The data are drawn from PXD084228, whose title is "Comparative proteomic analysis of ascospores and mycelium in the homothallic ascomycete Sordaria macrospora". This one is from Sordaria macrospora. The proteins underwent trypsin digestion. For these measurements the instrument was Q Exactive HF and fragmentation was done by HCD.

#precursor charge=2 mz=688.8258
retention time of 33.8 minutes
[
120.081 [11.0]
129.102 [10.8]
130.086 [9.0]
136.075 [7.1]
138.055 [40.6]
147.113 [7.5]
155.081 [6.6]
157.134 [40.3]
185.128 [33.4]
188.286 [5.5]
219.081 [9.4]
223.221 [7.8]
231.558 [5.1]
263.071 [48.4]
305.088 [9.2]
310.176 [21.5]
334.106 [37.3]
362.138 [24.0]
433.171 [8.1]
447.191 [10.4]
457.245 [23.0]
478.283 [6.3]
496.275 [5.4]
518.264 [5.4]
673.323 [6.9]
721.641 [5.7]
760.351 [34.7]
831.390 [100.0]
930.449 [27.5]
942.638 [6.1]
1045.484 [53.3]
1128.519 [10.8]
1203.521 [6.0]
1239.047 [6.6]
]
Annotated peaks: y1+ = 147.113, y2+ = 310.176, y3+ = 457.245, y5+ = 673.323, y6+ = 760.351, y7+ = 831.390, y8+ = 930.449, y9+ = 1045.484, b2+ = 185.128, b4+ = 447.191, y1-H2O+ = 129.102, y1-NH3+ = 130.086, y10-CH4SO+ = 1128.519, a2+ = 157.134, internal AM(ox) = 219.081, internal M(ox)D = 263.071, internal AM(ox)D = 334.106, internal M(ox)DV = 362.138, immonium F = 120.081, immonium Y = 136.075
Leading candidate: IAM(ox)DVASSEFYK, 99%
PTMs: oxidation on M3
Calculated monoisotopic mass: 1375.6330 Da
Intensity explained: 81%
Cleavages seen: 9 of 11
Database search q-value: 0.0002
Protein match: Enolase (SMACR_00379, A0A8S8ZQ61)
Location: 243-254
Protein's organism: Sordaria macrospora
Order taken from the database: I1-A2, S8-E9